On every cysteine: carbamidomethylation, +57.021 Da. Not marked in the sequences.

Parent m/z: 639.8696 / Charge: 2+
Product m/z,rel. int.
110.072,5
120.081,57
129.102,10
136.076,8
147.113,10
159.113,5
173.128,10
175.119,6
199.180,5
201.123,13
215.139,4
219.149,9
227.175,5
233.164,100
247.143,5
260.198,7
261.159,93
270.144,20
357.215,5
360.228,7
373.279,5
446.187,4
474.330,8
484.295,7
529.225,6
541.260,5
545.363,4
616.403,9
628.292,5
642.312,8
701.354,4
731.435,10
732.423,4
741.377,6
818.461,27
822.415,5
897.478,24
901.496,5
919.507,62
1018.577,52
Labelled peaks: [(120.08, "immonium F"), (129.10, "y1-H2O"), (147.11, "y1"), (173.13, "int. VT-CO"), (199.18, "int. II-CO"), (201.12, "int. VT"), (215.14, "int. TI"), (219.15, "int. FV-CO"), (227.18, "int. II"), (233.16, "a2"), (247.14, "int. FV"), (260.20, "y2"), (261.16, "b2"), (357.22, "y7-H2O 2+"), (360.23, "b3"), (373.28, "y3"), (474.33, "y4"), (545.36, "y5"), (616.40, "y6"), (731.44, "y7"), (818.46, "y8"), (901.50, "y9-H2O"), (919.51, "y9"), (1018.58, "y10")]
Proposed sequence: LFVTSDAATIIK
Conf.: confident
Chemical formula: C59H99N13O18; Theoretical neutral mass: 1277.7231 Da; Mass error: +1.2 ppm; Explained intensity: 81%; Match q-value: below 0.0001; Protein match: T-complex protein 1 subunit theta (100116313, A0A7M7J578); Species: Nasonia vitripennis; Residues the ladder does not order: L1-F2

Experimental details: Origin (species): Nasonia vitripennis. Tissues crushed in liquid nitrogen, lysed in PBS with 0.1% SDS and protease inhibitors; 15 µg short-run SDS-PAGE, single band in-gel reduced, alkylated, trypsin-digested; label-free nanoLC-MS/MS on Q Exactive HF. Digestion was done with trypsin. Instrument = Q Exactive HF.